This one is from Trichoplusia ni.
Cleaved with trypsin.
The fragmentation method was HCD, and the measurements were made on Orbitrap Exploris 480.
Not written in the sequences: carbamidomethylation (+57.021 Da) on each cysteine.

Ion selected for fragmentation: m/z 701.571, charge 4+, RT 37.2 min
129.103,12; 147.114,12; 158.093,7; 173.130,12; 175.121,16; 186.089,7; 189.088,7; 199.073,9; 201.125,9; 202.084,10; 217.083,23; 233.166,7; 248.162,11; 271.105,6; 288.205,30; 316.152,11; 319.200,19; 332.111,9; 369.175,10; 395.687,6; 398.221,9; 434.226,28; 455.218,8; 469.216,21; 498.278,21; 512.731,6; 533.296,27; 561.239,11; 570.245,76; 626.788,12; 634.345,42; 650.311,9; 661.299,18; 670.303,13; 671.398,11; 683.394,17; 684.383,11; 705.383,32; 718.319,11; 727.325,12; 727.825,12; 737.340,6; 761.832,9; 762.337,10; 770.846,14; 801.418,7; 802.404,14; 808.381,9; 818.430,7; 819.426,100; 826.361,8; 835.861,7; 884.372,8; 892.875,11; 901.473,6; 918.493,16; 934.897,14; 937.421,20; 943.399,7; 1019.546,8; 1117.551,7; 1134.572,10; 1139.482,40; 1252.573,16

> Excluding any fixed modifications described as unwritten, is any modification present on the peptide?
No, none.

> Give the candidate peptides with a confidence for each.
LFHHDSAESDLSNSEDTVNATVDATK, 0.99

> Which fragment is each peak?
{"y1-H2O": 129.103, "y1": 147.114, "NA-CO internal": 158.093, "LS-CO internal": 173.130, "NA internal": 186.089, "ES-CO internal": 189.088, "ES-H2O internal": 199.073, "LS internal": 201.125, "SN internal": 202.084, "ES internal": 217.083, "a2": 233.166, "y2": 248.162, "SDL internal": 316.152, "y3": 319.200, "ESD internal": 332.111, "b6²⁺": 369.175, "b7-H2O²⁺": 395.687, "b3": 398.221, "y4": 434.226, "b8²⁺": 469.216, "b9²⁺": 512.731, "y5": 533.296, "b10-H2O²⁺": 561.239, "b10²⁺": 570.245, "b11²⁺": 626.788, "y6": 634.345, "b5": 650.311, "b12-H2O²⁺": 661.299, "b12²⁺": 670.303, "y7": 705.383, "b13-H2O²⁺": 718.319, "b13²⁺": 727.325, "b13²⁺ isotope": 727.825, "b6": 737.340, "b14-H2O²⁺": 761.832, "b14-NH3²⁺": 762.337, "b14²⁺": 770.846, "y8-H2O": 801.418, "y8-NH3": 802.404, "b7": 808.381, "y8": 819.426, "b15-H2O²⁺": 826.361, "b16-NH3²⁺": 884.372, "b16²⁺": 892.875, "y9-NH3": 901.473, "y9": 918.493, "b17-NH3²⁺": 934.897, "b8": 937.421, "b17²⁺": 943.399, "y10": 1019.546, "y11-NH3": 1117.551, "y11": 1134.572, "b10": 1139.482, "b11": 1252.573}

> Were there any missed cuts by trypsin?
No missed sites.